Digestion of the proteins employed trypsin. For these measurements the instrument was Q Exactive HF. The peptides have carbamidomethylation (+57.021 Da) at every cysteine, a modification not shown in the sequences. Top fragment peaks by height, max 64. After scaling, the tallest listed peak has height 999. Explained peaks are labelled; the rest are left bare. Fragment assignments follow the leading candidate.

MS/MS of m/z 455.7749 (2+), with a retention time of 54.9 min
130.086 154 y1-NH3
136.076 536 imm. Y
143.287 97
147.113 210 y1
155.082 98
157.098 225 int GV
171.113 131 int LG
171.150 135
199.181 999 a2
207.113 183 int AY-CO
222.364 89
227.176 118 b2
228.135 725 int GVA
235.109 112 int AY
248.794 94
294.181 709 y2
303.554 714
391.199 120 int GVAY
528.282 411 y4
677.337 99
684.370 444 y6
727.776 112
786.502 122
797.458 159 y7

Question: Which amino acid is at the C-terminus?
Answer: K = lysine.

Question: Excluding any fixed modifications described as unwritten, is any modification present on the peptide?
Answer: Negative.

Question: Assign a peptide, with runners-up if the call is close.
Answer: LLGVAYFK (0.99)

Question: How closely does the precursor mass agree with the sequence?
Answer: Compared with the calculated m/z (455.7735), the error amounts to +3.1 ppm.

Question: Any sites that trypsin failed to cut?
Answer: None.

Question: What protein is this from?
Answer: Pigment epithelium-derived factor (SERPINF1, Q95121, Bos taurus), residues 205 to 212; the same sequence is also encoded elsewhere (other genes: 2).